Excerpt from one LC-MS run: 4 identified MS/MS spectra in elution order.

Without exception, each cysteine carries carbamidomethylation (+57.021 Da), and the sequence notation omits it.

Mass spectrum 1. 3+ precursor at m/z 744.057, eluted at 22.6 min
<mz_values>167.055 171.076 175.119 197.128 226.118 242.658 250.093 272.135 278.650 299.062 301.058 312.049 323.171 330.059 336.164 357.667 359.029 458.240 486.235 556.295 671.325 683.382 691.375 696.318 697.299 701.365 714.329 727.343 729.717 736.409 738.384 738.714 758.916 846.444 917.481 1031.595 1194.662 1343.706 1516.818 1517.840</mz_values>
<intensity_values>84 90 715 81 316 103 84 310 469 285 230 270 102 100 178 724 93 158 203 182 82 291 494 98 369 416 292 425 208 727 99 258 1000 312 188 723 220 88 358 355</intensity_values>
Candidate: [Carbamyl]-DQRRDPPQYPVVPVHLDR (high)
Chemical formula: C97H152N32O29; Stretches of unproven order: Q2-D5, P6-Q8, P10-V12, P13-D17
Ions assigned:
175.119: y1+
197.128: int(PV)
226.118: int(PQ)
272.135: y2-H2O+
323.171: int(PPQ)
357.667: b5++
486.235: int(PPQY)
556.295: int(QRRD)
691.375: y17+++
696.318: b5-H2O+
697.299: b5-NH3+
714.329: b5+
736.409: y6+
738.384: parent-NH3+++
738.714: parent-NH3+++ iso1
758.916: y13++
1031.595: y9+
1194.662: y10+
1516.818: y13+

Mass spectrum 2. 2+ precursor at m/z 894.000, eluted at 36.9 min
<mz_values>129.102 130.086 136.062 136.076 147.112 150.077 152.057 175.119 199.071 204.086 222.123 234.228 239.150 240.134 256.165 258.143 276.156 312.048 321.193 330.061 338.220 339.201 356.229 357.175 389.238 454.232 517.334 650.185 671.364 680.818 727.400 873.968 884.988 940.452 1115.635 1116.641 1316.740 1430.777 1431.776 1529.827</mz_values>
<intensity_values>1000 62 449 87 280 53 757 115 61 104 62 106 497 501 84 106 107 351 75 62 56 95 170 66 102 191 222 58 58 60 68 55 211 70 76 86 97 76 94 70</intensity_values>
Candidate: QKVDSLLENLEKIEK isolated at M+1 (high)
Chemical formula: C78H136N20O27; Stretches of unproven order: Q1-K2, D4-L6, L7-E11
Ions assigned:
129.102: y1-H2O+
130.086: y1-NH3+
147.112: y1+
239.150: b2-H2O+
240.134: b2-NH3+
258.143: y2-H2O+
276.156: y2+
338.220: b3-H2O+
339.201: b3-NH3+
356.229: b3+
357.175: int(LEN)
389.238: y3+
454.232: b4-NH3+
517.334: y4+
671.364: b6+
884.988: parent-NH3++
1115.635: y9+
1116.641: y9+ iso1
1430.777: y12+
1431.776: y12+ iso1
1529.827: y13+

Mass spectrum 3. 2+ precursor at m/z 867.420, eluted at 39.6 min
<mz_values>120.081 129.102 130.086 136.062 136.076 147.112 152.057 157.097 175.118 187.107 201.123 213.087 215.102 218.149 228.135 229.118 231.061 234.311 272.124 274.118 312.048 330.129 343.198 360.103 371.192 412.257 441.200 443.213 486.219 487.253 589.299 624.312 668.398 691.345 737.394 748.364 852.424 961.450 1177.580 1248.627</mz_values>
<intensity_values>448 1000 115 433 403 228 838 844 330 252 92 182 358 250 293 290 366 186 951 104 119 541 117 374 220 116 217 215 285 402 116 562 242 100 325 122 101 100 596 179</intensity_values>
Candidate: [Carbamyl]-IDVDAPDIDIHGPDAK (very high)
Chemical formula: C74H116N20O28; Stretches of unproven order: P6-I8, G12-D14
Ions assigned:
129.102: a1+
130.086: y1-NH3+
147.112: y1+
157.097: b1+
187.107: int(DV-CO)
201.123: y2-NH3+
213.087: int(PD)
215.102: int(DV)
218.149: y2+
229.118: int(DI)
272.124: b2+
330.129: int(DVD)
343.198: a3+
371.192: b3+
441.200: int(PDID)
486.219: b4+
487.253: y5+
589.299: y11++
624.312: y6+
691.345: int(PDIDIH)
737.394: y7+
852.424: y8+
1177.580: y11+
1248.627: y12+

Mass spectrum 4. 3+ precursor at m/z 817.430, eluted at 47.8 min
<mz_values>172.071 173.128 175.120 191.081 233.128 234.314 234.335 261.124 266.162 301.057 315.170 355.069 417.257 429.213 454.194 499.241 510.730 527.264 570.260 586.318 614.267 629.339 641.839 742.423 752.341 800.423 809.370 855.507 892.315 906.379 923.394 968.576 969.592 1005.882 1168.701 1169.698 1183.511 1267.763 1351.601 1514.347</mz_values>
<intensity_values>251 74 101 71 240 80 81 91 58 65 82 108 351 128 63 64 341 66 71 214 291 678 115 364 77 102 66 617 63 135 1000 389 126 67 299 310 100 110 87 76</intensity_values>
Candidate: [Carbamyl]-QNGRDPPDPYVSLLLLPDKNR (very high)
Chemical formula: C107H172N32O34; Stretches of unproven order: N2-R4, P6-D8, S12-L13, P17-D18, K19-N20
Ions assigned:
172.071: b1+
175.120: y1+
233.128: int(PY-CO)
261.124: int(PY)
315.170: y5++
417.257: y3+
499.241: b4+
510.730: b9++
570.260: int(PPDPY)
614.267: b5+
629.339: y5+
742.423: y6+
855.507: y7+
906.379: b8-NH3+
923.394: b8+
968.576: y8+
1168.701: y10+
1169.698: y10+ iso1
1183.511: b10+
1267.763: y11+
1351.601: b12-H2O+

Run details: The sample was obtained from Homo sapiens. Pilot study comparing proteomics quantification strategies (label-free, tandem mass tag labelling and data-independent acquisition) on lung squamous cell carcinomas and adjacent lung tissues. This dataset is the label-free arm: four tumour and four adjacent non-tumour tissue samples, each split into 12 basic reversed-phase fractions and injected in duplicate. Recorded for this sample: material: lung tissue; clinical group: lung squamous cell carcinoma tumor; method: label-free LC-MS/MS, Q Exactive, basic reversed-phase fractionation; fraction: bRPLC fraction 05. Digestion of the proteins employed trypsin. Peptide fragmentation: HCD.